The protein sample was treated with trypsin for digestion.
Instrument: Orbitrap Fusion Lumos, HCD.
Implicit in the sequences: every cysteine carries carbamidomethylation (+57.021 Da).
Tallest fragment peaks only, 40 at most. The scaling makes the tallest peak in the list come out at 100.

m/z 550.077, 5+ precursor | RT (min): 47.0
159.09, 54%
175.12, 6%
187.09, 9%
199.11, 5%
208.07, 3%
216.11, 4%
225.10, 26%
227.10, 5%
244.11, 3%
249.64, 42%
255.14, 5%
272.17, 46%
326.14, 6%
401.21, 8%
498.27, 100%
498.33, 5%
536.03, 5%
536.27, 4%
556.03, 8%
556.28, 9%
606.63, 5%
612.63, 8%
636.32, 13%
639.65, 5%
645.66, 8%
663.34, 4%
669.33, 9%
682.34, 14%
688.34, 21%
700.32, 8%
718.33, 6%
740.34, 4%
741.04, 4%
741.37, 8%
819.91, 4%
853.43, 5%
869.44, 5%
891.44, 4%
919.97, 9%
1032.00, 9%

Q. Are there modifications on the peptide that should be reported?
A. No, there is none to report.

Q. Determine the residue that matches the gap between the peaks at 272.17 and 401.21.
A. Measured gap 129.04 versus residue mass 129.04: a match to glutamate (E).

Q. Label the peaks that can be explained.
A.
y1	175.12
y2	272.17
y3	401.21
y4	498.27
y4^2	249.64
y6	741.37
b2	225.10
b3	326.14
b6	740.34
b15^3	612.63
b16^3	645.66
b17^3	669.33
b18^3	688.34
y2-17	255.14
internal PE-28	199.11
internal GW-28	216.11
internal PE	227.10
internal GW	244.11
immonium W	159.09

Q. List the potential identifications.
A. SHTVWEKENVKLHCSVAGWPEPR
Assignment confidence: almost certain, 99%
Not ruled out: -